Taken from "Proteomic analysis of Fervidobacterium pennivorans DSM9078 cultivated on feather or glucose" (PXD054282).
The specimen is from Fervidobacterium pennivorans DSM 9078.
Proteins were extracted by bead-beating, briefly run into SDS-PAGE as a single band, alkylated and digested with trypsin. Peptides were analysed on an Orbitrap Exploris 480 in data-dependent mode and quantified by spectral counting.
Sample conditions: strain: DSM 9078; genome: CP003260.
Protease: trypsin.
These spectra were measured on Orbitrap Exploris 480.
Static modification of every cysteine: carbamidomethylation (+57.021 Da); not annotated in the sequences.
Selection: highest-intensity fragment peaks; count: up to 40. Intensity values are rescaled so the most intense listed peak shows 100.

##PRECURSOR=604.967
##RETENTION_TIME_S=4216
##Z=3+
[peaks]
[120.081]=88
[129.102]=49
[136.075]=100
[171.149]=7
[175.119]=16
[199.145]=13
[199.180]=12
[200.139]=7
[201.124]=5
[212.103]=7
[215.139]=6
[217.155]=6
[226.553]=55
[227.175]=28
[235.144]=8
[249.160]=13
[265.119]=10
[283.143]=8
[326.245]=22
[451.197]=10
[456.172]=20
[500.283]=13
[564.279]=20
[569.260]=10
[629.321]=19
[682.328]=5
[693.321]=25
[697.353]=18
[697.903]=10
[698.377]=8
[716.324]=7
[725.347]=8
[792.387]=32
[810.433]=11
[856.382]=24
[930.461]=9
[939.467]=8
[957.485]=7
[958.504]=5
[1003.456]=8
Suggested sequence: IKPNEDIFYELM[Oxidation]ER [99%]
Backbone bonds with an ion: 7 of 13
Measured neutral mass: 1811.879 Da
Stretches of unproven order: I1-D6, M12-E13
Peak assignments:
- 120.081: Imm-F
- 136.075: Imm-Y
- 175.119: y1
- 212.103: internal PN
- 451.197: y3
- 456.172: internal PNED
- 500.283: y4-CH4SO
- 564.279: y4
- 629.321: y5-CH4SO
- 693.321: y5
- 697.353: b6
- 716.324: internal PNEDIF
- 792.387: y6-CH4SO
- 810.433: b7
- 856.382: y6
- 957.485: b8
- 1003.456: y7